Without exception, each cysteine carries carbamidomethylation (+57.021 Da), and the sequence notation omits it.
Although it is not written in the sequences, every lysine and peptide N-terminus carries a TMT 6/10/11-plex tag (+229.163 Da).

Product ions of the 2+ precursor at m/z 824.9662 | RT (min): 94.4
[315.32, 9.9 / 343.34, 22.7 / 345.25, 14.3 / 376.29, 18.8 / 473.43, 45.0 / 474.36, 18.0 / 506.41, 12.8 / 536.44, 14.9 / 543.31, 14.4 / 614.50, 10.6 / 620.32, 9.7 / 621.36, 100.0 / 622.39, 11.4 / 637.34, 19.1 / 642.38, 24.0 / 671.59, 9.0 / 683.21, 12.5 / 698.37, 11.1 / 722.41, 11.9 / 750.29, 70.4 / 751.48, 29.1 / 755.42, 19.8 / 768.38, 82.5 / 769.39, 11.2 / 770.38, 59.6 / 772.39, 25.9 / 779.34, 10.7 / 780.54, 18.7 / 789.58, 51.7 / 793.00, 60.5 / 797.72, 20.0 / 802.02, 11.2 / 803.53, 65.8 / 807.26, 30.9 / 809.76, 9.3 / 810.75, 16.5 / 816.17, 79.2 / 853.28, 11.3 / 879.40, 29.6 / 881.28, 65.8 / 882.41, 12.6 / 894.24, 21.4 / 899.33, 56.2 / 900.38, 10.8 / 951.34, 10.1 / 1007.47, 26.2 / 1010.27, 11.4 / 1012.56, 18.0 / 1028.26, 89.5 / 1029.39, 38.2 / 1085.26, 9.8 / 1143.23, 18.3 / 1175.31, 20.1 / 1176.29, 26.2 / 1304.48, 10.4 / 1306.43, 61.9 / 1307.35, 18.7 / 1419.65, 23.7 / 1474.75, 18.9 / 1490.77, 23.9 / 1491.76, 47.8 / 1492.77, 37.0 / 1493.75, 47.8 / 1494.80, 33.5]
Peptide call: AQNVINCFPK, probability 90%
Mods: only the fixed ones | Elemental formula: C68[13C]8H123N17[15N]2O19S | Calculated monoisotopic mass: 1647.9172 Da | Mass error: +0.4 ppm | Bond coverage: 7 of 9 | Taxon: Homo sapiens
Ion assignments:
[315.32, 9.9 "n/a" / 343.34, 22.7 "n/a" / 345.25, 14.3 "n/a" / 376.29, 18.8 "y1+" / 473.43, 45.0 "y2+" / 474.36, 18.0 "y2+ M+1" / 506.41, 12.8 "n/a" / 536.44, 14.9 "n/a" / 543.31, 14.4 "b3+" / 614.50, 10.6 "n/a" / 620.32, 9.7 "y3+" / 621.36, 100.0 "n/a" / 622.39, 11.4 "n/a" / 637.34, 19.1 "n/a" / 642.38, 24.0 "b4+" / 671.59, 9.0 "n/a" / 683.21, 12.5 "n/a" / 698.37, 11.1 "n/a" / 722.41, 11.9 "n/a" / 750.29, 70.4 "n/a" / 751.48, 29.1 "n/a" / 755.42, 19.8 "b5+" / 768.38, 82.5 "n/a" / 769.39, 11.2 "n/a" / 770.38, 59.6 "n/a" / 772.39, 25.9 "n/a" / 779.34, 10.7 "n/a" / 780.54, 18.7 "y4+" / 789.58, 51.7 "n/a" / 793.00, 60.5 "n/a" / 797.72, 20.0 "n/a" / 802.02, 11.2 "n/a" / 803.53, 65.8 "n/a" / 807.26, 30.9 "n/a" / 809.76, 9.3 "n/a" / 810.75, 16.5 "n/a" / 816.17, 79.2 "precursor-H2O++" / 853.28, 11.3 "n/a" / 879.40, 29.6 "n/a" / 881.28, 65.8 "n/a" / 882.41, 12.6 "n/a" / 894.24, 21.4 "y5+" / 899.33, 56.2 "n/a" / 900.38, 10.8 "n/a" / 951.34, 10.1 "n/a" / 1007.47, 26.2 "y6+" / 1010.27, 11.4 "n/a" / 1012.56, 18.0 "b7-NH3+" / 1028.26, 89.5 "n/a" / 1029.39, 38.2 "n/a" / 1085.26, 9.8 "n/a" / 1143.23, 18.3 "n/a" / 1175.31, 20.1 "n/a" / 1176.29, 26.2 "n/a" / 1304.48, 10.4 "n/a" / 1306.43, 61.9 "n/a" / 1307.35, 18.7 "n/a" / 1419.65, 23.7 "n/a" / 1474.75, 18.9 "n/a" / 1490.77, 23.9 "n/a" / 1491.76, 47.8 "n/a" / 1492.77, 37.0 "n/a" / 1493.75, 47.8 "n/a" / 1494.80, 33.5 "n/a"]

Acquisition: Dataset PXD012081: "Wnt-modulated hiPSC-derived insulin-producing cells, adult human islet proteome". The sample under study is from Homo sapiens. Experimental condition: run type: fraction series; material: hiPSC-derived pancreatic endocrine cells and adult pancreatic islets (mixed in TMT pool); extract: basic pH reversed-phase peptide fraction. The enzyme used for digestion was trypsin. Fragmentation was carried out by CID, with Orbitrap Fusion as the instrument. Fragment masses are of low resolution, good to about 0.5 m/z.